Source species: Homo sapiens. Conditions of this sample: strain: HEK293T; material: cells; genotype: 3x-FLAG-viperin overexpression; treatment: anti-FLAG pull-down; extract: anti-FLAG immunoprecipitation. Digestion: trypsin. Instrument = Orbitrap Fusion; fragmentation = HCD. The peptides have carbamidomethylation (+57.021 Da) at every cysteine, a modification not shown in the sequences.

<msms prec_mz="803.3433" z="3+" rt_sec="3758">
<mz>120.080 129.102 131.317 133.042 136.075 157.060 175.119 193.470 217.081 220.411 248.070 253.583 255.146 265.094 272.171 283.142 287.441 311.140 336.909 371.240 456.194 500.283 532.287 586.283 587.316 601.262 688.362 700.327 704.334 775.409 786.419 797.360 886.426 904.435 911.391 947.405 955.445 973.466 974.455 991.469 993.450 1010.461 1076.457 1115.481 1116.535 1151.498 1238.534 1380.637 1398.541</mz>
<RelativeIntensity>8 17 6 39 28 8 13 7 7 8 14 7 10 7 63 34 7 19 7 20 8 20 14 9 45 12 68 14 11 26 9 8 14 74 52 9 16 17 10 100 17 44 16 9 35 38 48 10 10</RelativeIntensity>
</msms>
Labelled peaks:
175.119 y1+ +R
272.171 y2+ +P
371.240 y3+ +V
500.283 y4+ +E
587.316 y5+ +S
688.362 y6+ +T
904.435 y8+ +TD
991.469 y9+ +S
1151.498 y10+ +C
1238.534 y11+ +S
311.140 b2+ +YF
911.391 b7+
456.194 b7++
1010.461 b8+ +V
255.146 y2-NH3+
886.426 y8-H2O+
973.466 y9-H2O+
974.455 y9-NH3+
283.142 a2+
217.081 int TD
248.070 int CS
120.080 F immonium
133.042 C(cam) immonium
136.075 Y immonium
Best match: YFNKNEDVCSCSTDTSEVPR
Chance of being right: 99%
Modifications: only the fixed ones
Mass error: +1.0 ppm
Matched intensity: 73%
From protein: Nuclear pore complex protein Nup153 (NUP153, P49790)
Location: 58-77
Neutral mass: 2407.008 Da
Order not shown by the fragments: Y1-F2, N3-D7, T13-D14